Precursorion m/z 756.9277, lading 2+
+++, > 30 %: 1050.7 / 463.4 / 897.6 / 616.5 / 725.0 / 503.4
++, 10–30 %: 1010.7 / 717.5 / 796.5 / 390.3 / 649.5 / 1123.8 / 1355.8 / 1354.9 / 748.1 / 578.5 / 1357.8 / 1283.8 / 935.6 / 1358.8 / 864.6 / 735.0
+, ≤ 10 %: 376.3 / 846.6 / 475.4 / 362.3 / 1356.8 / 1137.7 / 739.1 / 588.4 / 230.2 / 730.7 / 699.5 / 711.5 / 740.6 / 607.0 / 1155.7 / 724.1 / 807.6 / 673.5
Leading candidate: [TMT6plex]-C[Carbamidomethyl]LITFADSK[TMT6plex] (99%)
PTMs: a TMT 6/10/11-plex tag on the N-terminus, carbamidomethylation on C1 and a TMT 6/10/11-plex tag on K9; Calculated monoisotopic mass: 1511.8423 Da; Intensity explained: 76%; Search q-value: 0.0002; From protein: Zinc finger protein 576 (ZNF576, Q9H609); Neutral mass: 1511.841 Da; Order not fixed by the main ion series: none
Peak labels: a1 at 362.3; y1 at 376.3; b1 at 390.3; y2 at 463.4; a2 at 475.4; b2 at 503.4; y3 at 578.5; a3 at 588.4; b3 at 616.5; y4 at 649.5; b4-H2O at 699.5; b4 at 717.5; precursor-H2O 2+ at 748.1; y5 at 796.5; b5-H2O at 846.6; b5 at 864.6; y6 at 897.6; b6 at 935.6; y7 at 1010.7; b7 at 1050.7; y8 at 1123.8; b8 at 1137.7

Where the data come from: The sample was taken from Homo sapiens. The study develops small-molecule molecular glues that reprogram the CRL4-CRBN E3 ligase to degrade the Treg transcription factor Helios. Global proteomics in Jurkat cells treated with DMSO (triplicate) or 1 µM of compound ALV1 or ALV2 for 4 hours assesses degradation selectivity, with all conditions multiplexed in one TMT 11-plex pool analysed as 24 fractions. Conditions of this sample: run type: fraction series; strain: Jurkat; material: cells; health: T-cell acute lymphoblastic leukemia cell line; time: 4 hours; tmt channels: vehicle (DMSO) x3, ALV1 1 µM, ALV2 1 µM; fraction: 18. The digestion used trypsin. MS instrument: Orbitrap Fusion Lumos | fragmentation: CID. Fragment m/z values are accurate only to about 0.5.